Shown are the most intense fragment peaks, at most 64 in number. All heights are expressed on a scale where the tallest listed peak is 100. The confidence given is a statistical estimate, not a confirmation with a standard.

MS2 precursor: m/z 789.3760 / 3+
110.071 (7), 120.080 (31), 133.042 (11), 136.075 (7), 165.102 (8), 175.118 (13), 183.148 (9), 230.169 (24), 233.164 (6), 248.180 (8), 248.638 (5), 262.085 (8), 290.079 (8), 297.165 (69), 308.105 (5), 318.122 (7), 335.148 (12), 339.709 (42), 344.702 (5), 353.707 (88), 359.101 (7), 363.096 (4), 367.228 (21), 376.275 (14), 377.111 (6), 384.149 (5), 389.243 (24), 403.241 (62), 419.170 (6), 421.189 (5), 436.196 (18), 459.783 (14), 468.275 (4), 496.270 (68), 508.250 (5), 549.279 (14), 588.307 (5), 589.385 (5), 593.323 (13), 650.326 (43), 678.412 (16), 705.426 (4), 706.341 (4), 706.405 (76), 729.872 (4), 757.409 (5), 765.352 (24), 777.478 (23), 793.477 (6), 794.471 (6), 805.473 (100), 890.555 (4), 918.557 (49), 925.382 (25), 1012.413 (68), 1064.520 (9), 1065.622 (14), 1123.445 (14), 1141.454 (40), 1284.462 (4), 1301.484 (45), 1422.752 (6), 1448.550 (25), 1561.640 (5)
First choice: (tmt)-HEPLVLFC(cam)ESC(cam)DTLTC(cam)R (0.99)
Modifications: a TMT 6/10/11-plex tag on the N-terminus, carbamidomethylation on C8, carbamidomethylation on C11 and carbamidomethylation on C16; Monoisotopic mass: 2365.1068 Da; Precursor error: -0.3 ppm; Bonds covered: 16 of 16; Source protein: Tripartite motif containing 28 (TRIM28, A0ABI8AP92); Protein positions: 212-228; Organism: Felis catus; Neutral mass: 2365.106 Da
Annotation: 110.07 is imm. H; 120.08 is imm. F; 133.04 is imm. C(cam); 175.12 is y1; 230.17 is intact tag; 248.64 is b2²⁺; 262.09 is int(TC(cam)); 290.08 is int(C(cam)E); 297.17 is b3²⁺; 308.11 is int(FC(cam)); 318.12 is y2-NH3; 335.15 is y2; 344.70 is b4-H2O²⁺; 353.71 is b4²⁺; 359.10 is int(C(cam)ES-H2O); 363.10 is int(SC(cam)D); 367.23 is b1; 377.11 is int(C(cam)ES); 403.24 is b5²⁺; 419.17 is y3-NH3; 421.19 is int(LFC(cam)); 436.20 is y3; 459.78 is b6²⁺; 468.28 is a2; 496.27 is b2; 549.28 is y4; 593.32 is b3; 650.33 is y5; 678.41 is a4; 706.41 is b4; 765.35 is y6; 777.48 is a5; 805.47 is b5; 918.56 is b6; 925.38 is y7; 1012.41 is y8; 1065.62 is b7; 1123.45 is y9-H2O; 1141.45 is y9; 1284.46 is y10-NH3; 1301.48 is y10; 1448.55 is y11; 1561.64 is y12

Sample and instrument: The biological material was derived from Felis catus. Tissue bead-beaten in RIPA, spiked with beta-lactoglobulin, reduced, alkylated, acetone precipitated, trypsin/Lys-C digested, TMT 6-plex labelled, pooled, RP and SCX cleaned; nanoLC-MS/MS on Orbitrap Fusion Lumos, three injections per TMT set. Experimental condition: material: kidney cortex. Protease used: trypsin. Instrument: Orbitrap Fusion Lumos.